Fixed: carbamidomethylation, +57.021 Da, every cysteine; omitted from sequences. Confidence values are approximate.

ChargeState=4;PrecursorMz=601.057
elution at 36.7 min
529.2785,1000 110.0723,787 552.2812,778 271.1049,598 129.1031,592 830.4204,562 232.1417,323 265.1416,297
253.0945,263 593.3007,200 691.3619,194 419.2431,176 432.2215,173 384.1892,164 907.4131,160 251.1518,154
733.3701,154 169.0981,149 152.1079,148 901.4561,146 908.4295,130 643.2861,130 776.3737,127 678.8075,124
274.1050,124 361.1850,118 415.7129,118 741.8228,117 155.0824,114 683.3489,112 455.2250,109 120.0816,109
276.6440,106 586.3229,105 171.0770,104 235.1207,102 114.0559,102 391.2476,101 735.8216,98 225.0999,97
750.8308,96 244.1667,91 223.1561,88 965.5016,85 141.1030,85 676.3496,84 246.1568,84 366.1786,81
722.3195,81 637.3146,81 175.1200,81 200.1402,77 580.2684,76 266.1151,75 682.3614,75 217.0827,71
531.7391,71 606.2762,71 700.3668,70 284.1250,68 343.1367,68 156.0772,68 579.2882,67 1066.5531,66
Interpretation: KASEGLNSTLKDHIMSHPALHD (99%)
Modifications: none
Elemental formula: C102H165N31O34S
Calculated monoisotopic mass: 2400.1856 Da
Intensity explained: 37%
Protein: tRNA:m(4)X modification enzyme TRM13 homolog (TRMT13, Q9NUP7)
Position in protein: 128-149
Species: Homo sapiens
Order not fixed by the main ion series: K1-A2, S3-L6, S8-D12, S16-H17, H21-D22
Fragment ions:
m/z 110.0723: Imm-H
m/z 200.1402: b2
m/z 253.0945: y2-H2O
m/z 271.1049: y2
m/z 274.1050: SEG internal
m/z 276.6440: y5^2
m/z 366.1786: y3-H2O
m/z 384.1892: y3
m/z 419.2431: HPAL internal
m/z 455.2250: y4
m/z 552.2812: y5
m/z 579.2882: y10^2
m/z 586.3229: b6
m/z 682.3614: b7-H2O
m/z 691.3619: b13^2
m/z 700.3668: b7
m/z 776.3737: y7
m/z 907.4131: y8

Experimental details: Source species: Homo sapiens. Peptide fragmentation: HCD.